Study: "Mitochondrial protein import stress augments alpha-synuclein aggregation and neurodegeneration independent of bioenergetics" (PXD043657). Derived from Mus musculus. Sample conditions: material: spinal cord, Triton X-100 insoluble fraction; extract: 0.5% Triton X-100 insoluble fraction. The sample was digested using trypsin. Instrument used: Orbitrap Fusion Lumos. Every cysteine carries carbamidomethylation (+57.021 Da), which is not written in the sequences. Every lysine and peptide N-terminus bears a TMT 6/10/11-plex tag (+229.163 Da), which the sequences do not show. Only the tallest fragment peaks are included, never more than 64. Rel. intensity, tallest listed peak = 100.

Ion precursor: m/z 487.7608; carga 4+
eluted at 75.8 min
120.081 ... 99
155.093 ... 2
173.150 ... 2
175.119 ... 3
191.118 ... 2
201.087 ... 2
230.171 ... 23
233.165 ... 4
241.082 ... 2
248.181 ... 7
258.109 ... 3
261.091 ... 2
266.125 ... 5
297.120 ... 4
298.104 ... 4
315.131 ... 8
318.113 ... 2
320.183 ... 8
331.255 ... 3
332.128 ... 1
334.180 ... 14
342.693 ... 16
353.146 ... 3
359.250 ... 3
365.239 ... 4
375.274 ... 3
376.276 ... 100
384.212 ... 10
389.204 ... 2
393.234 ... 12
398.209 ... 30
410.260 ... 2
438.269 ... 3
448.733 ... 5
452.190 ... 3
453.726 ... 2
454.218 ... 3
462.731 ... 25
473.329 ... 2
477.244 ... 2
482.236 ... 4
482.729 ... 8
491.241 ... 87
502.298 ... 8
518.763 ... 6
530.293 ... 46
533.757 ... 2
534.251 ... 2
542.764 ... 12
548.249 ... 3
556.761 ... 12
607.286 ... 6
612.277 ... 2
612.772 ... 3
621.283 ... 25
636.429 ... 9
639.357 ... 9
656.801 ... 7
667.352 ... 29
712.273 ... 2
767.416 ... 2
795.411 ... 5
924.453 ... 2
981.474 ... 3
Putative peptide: YHHQEGMEAFLK 0.99
PTMs: only the fixed ones; Elemental formula: C83[13C]8H136N20[15N]2O23S; Error: +3.2 ppm; Share of listed intensity explained: 85%; Backbone bonds with an ion: 10 of 11; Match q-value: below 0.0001; Protein match: Carboxypeptidase M (Cpm, Q80V42); Protein positions: 22-33; Residues the ladder does not order: F10-L11
Annotation:
imm. F: 120.08
int EA: 201.09
whole tag: 230.17
int QE: 258.11
int ME: 261.09
int HQ: 266.13
int QEG-H2O: 297.12
int QEG: 315.13
int EGM: 318.11
int MEA: 332.13
b3^2: 334.18
y1-NH3: 359.25
a1: 365.24
y1: 376.28
b4-H2O^2: 389.20
b1: 393.23
b4^2: 398.21
int HQEG: 452.19
b5-H2O^2: 453.73
b5-NH3^2: 454.22
b5^2: 462.73
b6-H2O^2: 482.24
b6-NH3^2: 482.73
b6^2: 491.24
a2: 502.30
b2: 530.29
b7-NH3^2: 548.25
b7^2: 556.76
b8-H2O^2: 612.28
b8-NH3^2: 612.77
b8^2: 621.28
y3: 636.43
a3: 639.36
b9^2: 656.80
b3: 667.35
a4: 767.42
b4: 795.41
b5: 924.45
b6: 981.47